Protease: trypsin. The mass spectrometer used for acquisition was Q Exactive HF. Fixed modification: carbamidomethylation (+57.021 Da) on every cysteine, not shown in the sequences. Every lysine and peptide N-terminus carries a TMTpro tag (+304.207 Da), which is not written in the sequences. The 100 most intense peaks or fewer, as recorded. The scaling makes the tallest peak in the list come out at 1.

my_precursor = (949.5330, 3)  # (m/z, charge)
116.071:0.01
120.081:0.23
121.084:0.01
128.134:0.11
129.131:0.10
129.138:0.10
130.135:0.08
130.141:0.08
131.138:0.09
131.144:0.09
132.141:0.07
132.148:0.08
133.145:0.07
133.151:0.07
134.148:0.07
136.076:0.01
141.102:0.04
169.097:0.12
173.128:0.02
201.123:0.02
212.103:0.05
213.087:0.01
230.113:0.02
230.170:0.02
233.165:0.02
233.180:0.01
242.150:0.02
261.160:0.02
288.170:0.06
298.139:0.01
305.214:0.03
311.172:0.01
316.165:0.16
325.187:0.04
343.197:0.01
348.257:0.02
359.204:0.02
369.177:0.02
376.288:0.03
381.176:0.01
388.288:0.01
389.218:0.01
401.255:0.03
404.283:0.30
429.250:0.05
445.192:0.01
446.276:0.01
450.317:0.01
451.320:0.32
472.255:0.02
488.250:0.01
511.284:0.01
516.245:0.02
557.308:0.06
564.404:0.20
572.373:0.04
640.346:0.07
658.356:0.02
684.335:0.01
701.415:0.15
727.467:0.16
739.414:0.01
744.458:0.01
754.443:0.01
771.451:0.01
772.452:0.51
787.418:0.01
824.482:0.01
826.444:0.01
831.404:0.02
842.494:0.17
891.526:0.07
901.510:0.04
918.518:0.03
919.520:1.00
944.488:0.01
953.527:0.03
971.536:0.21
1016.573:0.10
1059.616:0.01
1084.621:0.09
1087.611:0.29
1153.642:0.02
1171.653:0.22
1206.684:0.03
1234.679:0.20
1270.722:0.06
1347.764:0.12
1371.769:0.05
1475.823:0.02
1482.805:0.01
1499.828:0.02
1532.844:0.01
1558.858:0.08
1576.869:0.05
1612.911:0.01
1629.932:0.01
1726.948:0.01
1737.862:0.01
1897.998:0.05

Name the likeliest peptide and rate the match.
{"VPAEAFPAFLQTVSLEDYLK": "firm"}

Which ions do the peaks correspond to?
120.081 -> Imm-F; 121.084 -> Imm-F isotope; 128.134 -> reporter; 129.131 -> reporter; 129.138 -> reporter; 130.135 -> reporter; 130.141 -> reporter; 131.138 -> reporter; 131.144 -> reporter; 132.141 -> reporter; 132.148 -> reporter; 133.145 -> reporter; 133.151 -> reporter; 134.148 -> reporter; 136.076 -> Imm-Y; 141.102 -> int. PA-CO; 169.097 -> int. PA; 173.128 -> int. TV-CO; 201.123 -> int. TV; 212.103 -> int. QT-H2O; 230.113 -> int. QT; 233.165 -> int. FL-CO; 242.150 -> int. LQ; 261.160 -> int. FL; 298.139 -> int. PAE; 305.214 -> cleaved tag; 316.165 -> int. AFP; 325.187 -> int. LQT-H2O; 343.197 -> int. LQT; 369.177 -> int. PAEA; 376.288 -> a1; 389.218 -> int. FLQ; 404.283 -> b1; 429.250 -> int. PAFL; 445.192 -> int. SLED; 451.320 -> y1; 516.245 -> int. PAEAF; 557.308 -> int. PAFLQ; 564.404 -> y2; 572.373 -> b3; 658.356 -> int. PAFLQT; 701.415 -> b4; 727.467 -> y3; 744.458 -> a5; 754.443 -> b5-H2O; 772.452 -> b5; 824.482 -> y4-H2O; 842.494 -> y4; 891.526 -> a6; 901.510 -> b6-H2O; 919.520 -> b6; 953.527 -> y5-H2O; 971.536 -> y5; 1016.573 -> b7; 1059.616 -> a8; 1084.621 -> y6; 1087.611 -> b8; 1153.642 -> y7-H2O; 1171.653 -> y7; 1206.684 -> a9; 1234.679 -> b9; 1270.722 -> y8; 1347.764 -> b10; 1371.769 -> y9; 1475.823 -> b11; 1482.805 -> y10-NH3; 1499.828 -> y10; 1558.858 -> b12-H2O; 1576.869 -> b12; 1612.911 -> y11

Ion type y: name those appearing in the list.
y1, y2, y3, y4, y5, y6, y7, y8, y9, y10 and y11.

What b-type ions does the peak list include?
b1, b3, b4, b5, b6, b7, b8, b9, b10, b11 and b12.